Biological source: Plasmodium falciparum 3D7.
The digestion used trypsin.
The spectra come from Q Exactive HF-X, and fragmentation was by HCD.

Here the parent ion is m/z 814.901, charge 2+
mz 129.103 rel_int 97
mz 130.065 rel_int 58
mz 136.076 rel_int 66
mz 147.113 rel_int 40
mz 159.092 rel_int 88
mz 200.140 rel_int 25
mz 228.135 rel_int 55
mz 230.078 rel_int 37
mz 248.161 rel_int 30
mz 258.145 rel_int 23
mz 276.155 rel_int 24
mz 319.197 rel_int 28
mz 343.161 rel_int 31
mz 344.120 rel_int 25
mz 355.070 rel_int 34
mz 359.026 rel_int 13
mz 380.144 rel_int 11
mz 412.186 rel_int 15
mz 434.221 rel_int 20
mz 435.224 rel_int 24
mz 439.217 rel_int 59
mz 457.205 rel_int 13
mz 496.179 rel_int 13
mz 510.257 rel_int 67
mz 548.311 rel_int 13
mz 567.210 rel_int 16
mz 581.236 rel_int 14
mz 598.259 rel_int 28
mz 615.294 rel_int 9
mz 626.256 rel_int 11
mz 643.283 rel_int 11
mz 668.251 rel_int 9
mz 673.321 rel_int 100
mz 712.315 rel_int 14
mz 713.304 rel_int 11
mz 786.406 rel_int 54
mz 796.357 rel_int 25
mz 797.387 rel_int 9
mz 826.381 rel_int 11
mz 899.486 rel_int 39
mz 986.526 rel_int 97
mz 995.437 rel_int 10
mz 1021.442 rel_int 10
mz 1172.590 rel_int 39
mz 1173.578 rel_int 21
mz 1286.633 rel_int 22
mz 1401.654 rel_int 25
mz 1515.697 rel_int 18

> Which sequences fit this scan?
INDNWSLIYAYEK, 0.99

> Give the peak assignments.
y5	673.321
y1-H2O	129.103
y8	986.526
imm. W	159.092
y4	510.257
imm. Y	136.076
y3	439.217
b2	228.135
y6	786.406
y1	147.113
y9	1172.590
y7	899.486
int(ND)	230.078
b3	343.161
y11	1401.654
int(NDN)	344.120
a2	200.140
y2	276.155
y2-H2O	258.145
y10	1286.633
b10-NH3	1173.578
y12	1515.697
b6-H2O	712.315
b4	457.205
b5-NH3	626.256
b5	643.283
b7-NH3	826.381

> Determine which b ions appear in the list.
b2, b3, b4 and b5.